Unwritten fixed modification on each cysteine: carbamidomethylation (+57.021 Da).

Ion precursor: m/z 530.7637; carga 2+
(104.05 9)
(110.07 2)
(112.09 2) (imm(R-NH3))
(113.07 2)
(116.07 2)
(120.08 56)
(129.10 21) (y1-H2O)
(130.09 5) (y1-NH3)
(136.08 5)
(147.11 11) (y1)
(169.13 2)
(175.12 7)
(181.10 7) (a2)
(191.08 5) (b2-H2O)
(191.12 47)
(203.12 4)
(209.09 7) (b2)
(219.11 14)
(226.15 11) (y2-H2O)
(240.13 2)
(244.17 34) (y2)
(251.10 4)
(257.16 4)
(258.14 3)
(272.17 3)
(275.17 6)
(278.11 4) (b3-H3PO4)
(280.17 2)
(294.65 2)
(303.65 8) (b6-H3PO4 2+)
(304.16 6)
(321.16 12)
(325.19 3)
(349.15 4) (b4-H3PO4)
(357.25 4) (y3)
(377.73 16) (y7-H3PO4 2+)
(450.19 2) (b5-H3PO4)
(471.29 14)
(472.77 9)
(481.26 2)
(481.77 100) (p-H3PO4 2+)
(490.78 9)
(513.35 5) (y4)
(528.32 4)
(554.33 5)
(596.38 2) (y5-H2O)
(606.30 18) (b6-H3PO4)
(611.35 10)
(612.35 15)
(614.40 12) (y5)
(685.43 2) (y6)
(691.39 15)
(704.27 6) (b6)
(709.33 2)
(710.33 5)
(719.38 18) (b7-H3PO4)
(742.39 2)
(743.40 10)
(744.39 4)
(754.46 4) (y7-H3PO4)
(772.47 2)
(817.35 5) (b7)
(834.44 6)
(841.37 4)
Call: [Gln->pyro-Glu]-QPS[Phospho]ATRLPK
Reliability: 99%
Modifications: cyclisation to pyroglutamate on the N-terminus and phosphorylation on S3; Mass error: +1.4 ppm; Matched intensity: 50%; Cleavages seen: 7 of 8; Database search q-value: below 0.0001; Residues whose order the peaks leave open: Q1-P2

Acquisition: Sample origin: Homo sapiens. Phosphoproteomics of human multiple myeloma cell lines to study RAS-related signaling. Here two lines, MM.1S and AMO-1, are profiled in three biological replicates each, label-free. The digestion used trypsin. Instrument: Q Exactive Plus; fragmentation: HCD.